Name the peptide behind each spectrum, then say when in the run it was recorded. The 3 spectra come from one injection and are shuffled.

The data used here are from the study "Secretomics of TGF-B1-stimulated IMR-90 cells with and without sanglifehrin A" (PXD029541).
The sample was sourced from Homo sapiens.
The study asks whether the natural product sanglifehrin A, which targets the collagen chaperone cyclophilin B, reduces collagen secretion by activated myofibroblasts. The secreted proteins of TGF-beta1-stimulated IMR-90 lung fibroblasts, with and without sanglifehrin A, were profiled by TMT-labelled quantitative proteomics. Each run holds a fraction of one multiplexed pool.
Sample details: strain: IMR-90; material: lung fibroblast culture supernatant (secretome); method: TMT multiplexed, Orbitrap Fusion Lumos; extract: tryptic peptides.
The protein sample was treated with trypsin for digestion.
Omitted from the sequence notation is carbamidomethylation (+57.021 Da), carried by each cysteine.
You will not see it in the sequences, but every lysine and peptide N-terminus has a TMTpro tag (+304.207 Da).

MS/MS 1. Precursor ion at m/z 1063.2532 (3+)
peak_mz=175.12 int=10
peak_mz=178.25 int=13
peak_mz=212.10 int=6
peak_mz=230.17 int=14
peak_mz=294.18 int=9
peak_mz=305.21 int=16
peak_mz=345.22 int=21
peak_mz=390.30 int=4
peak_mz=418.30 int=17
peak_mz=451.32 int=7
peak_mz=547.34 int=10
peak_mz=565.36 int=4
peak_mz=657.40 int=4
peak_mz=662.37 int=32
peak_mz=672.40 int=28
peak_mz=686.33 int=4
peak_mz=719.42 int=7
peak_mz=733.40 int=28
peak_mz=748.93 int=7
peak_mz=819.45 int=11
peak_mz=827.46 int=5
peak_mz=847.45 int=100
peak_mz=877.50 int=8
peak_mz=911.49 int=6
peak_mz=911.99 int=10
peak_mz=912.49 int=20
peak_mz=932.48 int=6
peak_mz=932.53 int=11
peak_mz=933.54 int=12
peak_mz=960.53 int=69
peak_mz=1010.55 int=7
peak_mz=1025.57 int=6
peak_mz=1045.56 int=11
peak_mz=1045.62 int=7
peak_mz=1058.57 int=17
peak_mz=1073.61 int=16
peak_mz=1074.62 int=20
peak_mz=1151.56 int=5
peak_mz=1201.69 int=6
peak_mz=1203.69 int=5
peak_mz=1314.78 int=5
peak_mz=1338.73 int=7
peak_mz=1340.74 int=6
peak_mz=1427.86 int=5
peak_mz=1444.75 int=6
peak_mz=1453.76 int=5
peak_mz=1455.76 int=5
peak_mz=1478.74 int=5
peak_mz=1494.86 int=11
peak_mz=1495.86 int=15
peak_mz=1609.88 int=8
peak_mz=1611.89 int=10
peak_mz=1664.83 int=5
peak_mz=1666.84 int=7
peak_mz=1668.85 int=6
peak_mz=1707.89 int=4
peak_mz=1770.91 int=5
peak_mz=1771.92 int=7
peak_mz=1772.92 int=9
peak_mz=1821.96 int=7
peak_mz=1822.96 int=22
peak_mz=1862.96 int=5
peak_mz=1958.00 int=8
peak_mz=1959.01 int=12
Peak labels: 175.12 is y1; 294.18 is int. PPV; 305.21 is tag ion; 345.22 is y3; 390.30 is a1; 418.30 is b1; 547.34 is b2; 662.37 is b3; 672.40 is y6; 733.40 is b4; 819.45 is a5; 847.45 is b5; 911.49 is y13^2; 911.99 is y13^2 M+1; 912.49 is y13^2 M+2; 932.53 is a6; 933.54 is a6 M+1; 960.53 is b6; 1045.62 is a7; 1073.61 is b7; 1074.62 is b7 M+1; 1494.86 is y10; 1495.86 is y10 M+1; 1609.88 is y11; 1707.89 is y12-17; 1821.96 is y13
Ranked matches: {"IEDANLIPPVPDDKFQDLVDAVR": 0.99}
Eluted at 75.0 min

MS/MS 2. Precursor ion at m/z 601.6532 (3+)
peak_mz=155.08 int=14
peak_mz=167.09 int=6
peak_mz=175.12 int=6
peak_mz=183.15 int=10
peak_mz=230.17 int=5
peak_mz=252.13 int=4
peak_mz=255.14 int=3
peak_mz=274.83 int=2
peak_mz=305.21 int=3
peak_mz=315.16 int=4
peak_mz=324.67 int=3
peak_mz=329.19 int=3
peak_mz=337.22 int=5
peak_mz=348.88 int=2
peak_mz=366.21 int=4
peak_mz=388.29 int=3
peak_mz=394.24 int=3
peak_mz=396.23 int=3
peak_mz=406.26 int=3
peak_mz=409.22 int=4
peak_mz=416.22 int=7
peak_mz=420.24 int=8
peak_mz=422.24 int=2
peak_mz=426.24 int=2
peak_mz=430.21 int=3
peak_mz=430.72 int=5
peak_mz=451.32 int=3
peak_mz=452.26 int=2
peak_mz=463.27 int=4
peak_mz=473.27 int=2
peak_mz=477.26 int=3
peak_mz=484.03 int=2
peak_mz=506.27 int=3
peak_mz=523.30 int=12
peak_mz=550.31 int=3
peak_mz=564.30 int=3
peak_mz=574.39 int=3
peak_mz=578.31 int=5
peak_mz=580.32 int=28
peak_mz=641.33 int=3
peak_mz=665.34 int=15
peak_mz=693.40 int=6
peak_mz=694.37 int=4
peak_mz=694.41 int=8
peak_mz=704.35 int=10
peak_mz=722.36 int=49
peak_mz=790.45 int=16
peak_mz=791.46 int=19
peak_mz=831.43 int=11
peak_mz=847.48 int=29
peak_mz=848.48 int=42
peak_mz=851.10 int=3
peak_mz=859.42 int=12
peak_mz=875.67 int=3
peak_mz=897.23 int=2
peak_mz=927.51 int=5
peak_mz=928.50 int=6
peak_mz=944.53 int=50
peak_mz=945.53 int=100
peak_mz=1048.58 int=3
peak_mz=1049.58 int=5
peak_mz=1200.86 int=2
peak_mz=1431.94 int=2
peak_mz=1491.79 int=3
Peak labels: 155.08 is int. PG; 175.12 is y1; 252.13 is int. PGP; 255.14 is y2-17; 305.21 is tag ion; 329.19 is y3; 409.22 is y4-17; 420.24 is b1; 422.24 is int. PGPIG; 426.24 is y4; 430.21 is b6^2; 477.26 is b2; 506.27 is y5-17; 523.30 is y5; 550.31 is a3; 578.31 is b3; 580.32 is y6; 665.34 is b4; 693.40 is y7; 694.37 is a5; 704.35 is b5-18; 722.36 is b5; 790.45 is y8; 831.43 is a6; 847.48 is y9; 859.42 is b6; 927.51 is y10-17; 944.53 is y10
Ranked matches: {"DGTSGHPGPIGPPGPR": 0.99}
Eluted at 46.7 min

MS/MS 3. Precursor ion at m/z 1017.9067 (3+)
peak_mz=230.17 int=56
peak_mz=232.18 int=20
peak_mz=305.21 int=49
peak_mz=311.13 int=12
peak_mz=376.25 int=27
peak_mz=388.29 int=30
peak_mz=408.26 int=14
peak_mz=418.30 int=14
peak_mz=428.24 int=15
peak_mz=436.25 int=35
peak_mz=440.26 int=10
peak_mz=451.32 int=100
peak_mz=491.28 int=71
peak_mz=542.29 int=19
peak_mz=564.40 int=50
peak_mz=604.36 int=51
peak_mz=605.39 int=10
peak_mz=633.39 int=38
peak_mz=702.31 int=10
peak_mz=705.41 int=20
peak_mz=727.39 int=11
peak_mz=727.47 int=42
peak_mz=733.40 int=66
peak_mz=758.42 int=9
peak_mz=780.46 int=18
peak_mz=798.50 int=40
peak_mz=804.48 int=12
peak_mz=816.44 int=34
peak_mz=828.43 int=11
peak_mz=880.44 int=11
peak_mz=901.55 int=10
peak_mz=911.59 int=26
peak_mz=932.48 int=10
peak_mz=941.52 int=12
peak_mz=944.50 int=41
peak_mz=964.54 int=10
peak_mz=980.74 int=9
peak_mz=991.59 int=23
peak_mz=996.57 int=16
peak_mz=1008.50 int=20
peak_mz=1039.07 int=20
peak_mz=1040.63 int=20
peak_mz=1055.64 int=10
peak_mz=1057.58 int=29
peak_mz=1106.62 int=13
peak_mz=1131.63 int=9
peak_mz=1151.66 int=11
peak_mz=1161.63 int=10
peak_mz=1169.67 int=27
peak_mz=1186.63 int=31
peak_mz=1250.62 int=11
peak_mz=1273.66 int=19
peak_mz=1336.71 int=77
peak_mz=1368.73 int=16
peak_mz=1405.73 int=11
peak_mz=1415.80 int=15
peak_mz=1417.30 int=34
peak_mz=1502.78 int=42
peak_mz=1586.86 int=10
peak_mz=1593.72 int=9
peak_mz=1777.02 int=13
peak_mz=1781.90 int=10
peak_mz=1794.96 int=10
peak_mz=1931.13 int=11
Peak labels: 305.21 is tag ion; 376.25 is b1; 451.32 is y1; 491.28 is b2; 564.40 is y2; 604.36 is b3; 705.41 is a4; 727.47 is y3; 733.40 is b4; 798.50 is y4; 804.48 is int. LKEE; 816.44 is b5-64; 880.44 is b5; 901.55 is y10^2; 911.59 is y5; 944.50 is b6-64; 996.57 is p-64^3; 1008.50 is b6; 1040.63 is y6; 1057.58 is b7-64; 1151.66 is y7-18; 1169.67 is y7; 1186.63 is b8-64; 1250.62 is b8; 1273.66 is b9-64; 1931.13 is y11
Ranked matches: {"ADLEM(ox)QIESLKEELAYLK": 0.99}
Eluted at 83.9 min